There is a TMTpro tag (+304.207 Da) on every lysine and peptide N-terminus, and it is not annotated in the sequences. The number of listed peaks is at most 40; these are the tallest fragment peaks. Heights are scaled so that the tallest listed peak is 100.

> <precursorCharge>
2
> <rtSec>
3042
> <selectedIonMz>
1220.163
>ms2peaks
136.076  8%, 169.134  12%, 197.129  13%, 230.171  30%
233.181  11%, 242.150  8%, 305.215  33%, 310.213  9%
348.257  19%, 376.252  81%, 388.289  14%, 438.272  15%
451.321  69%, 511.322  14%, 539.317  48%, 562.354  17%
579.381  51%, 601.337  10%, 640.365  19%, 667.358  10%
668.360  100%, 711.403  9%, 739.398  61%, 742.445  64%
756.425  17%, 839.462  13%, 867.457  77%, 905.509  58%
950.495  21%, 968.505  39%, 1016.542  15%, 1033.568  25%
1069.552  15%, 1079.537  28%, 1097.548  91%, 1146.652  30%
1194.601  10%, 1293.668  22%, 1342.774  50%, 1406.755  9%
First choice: AYEAQTEPVLQYYQK
Confidence in the match: 0.99
Share of listed intensity explained: 93%
Bond coverage: 14 of 14
Species: Mus musculus
Assigned peaks: y(1)+ at 451.321, y(2)+ at 579.381, y(3)+ at 742.445, y(4)+ at 905.509, y(5)+ at 1033.568, y(6)+ at 1146.652, y(8)+ at 1342.774, b(1)+ at 376.252, b(2)+ at 539.317, b(3)+ at 668.360, b(4)+ at 739.398, b(5)+ at 867.457, b(6)+ at 968.505, b(7)+ at 1097.548, b(8)+ at 1194.601, b(9)+ at 1293.668, b(10)+ at 1406.755, y(2)-NH3+ at 562.354, y(5)-NH3+ at 1016.542, b(6)-H2O+ at 950.495, b(7)-H2O+ at 1079.537, a(1)+ at 348.257, a(2)+ at 511.322, a(3)+ at 640.365, a(4)+ at 711.403, a(5)+ at 839.462, a(7)+ at 1069.552, internal PV-CO at 169.134, internal PV at 197.129, internal LQ at 242.150, internal PVL at 310.213, internal PVLQ at 438.272, internal PVLQY at 601.337, Imm-Y at 136.076, whole tag at 305.215

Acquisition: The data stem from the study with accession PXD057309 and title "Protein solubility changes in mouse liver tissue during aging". Sample organism: Mus musculus. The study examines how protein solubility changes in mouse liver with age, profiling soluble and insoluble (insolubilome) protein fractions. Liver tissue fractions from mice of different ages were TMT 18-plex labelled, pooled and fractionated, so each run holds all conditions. Liver fractions run on short gels, in-gel trypsin digestion, TMT 18-plex labelling, pooled, basic pH reverse-phase offline fractionation, nano C18 acidic LC-MS/MS (90 min) in data-dependent HCD mode. The sample: run type: fraction series; material: liver; fraction: 40. Protease for the digest: trypsin. Spectra were acquired by HCD fragmentation; the instrument was Orbitrap Exploris 480.